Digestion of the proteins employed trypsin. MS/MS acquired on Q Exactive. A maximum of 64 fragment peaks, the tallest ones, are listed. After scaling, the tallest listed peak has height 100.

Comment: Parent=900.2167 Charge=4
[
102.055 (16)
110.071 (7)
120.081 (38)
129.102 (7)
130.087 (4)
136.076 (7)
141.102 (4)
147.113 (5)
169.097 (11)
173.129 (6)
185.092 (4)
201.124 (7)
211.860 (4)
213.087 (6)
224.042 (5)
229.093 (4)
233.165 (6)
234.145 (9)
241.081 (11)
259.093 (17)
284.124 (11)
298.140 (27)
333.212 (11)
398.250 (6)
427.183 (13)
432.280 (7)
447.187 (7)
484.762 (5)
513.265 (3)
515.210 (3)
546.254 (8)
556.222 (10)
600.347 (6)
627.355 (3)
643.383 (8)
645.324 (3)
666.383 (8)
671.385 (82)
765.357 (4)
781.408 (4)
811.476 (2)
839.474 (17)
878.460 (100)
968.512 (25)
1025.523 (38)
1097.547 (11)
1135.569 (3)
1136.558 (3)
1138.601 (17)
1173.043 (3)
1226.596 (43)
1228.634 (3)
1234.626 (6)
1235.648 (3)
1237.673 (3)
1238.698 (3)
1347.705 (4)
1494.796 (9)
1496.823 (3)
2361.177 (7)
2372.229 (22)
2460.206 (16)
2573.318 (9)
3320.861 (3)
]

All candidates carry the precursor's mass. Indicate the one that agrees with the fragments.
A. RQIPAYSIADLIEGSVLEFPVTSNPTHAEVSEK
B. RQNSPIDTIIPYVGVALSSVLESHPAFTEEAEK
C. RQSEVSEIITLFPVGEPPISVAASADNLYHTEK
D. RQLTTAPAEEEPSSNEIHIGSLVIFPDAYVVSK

D: RQLTTAPAEEEPSSNEIHIGSLVIFPDAYVVSK. Matched b and y ions: 3 for A, 6 for B, 3 for C and 24 for D.

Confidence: 99%
Matched peaks: 102.055 immonium E, 110.071 immonium H, 120.081 immonium F, 129.102 y1-H2O, 130.087 y1-NH3, 136.076 immonium Y, 141.102 internal-AP-CO, 147.113 y1, 169.097 internal-AP, 173.129 internal-SL-CO, 185.092 internal-PS, 201.124 internal-SL, 213.087 internal-PD, 234.145 y2, 241.081 internal-EE-H2O, 259.093 internal-EE, 284.124 internal-PDA, 298.140 internal-PAE, 333.212 y3, 398.250 b3, 427.183 internal-PAEE, 432.280 y4, 447.187 internal-PDAY, 484.762 b9^2+, 513.265 y9^2+, 515.210 internal-PSSNE, 546.254 internal-PDAYV, 556.222 internal-PAEEE, 600.347 b5, 643.383 a6, 645.324 internal-PDAYVV, 666.383 y6, 671.385 b6, 781.408 y7, 811.476 a8, 839.474 b8, 878.460 y8, 968.512 b9, 1025.523 y9, 1097.547 b10, 1138.601 y10, 1226.596 b11, 1237.673 y11, 1494.796 y14, 2361.177 b22, 2372.229 y22, 2460.206 b23, 2573.318 b24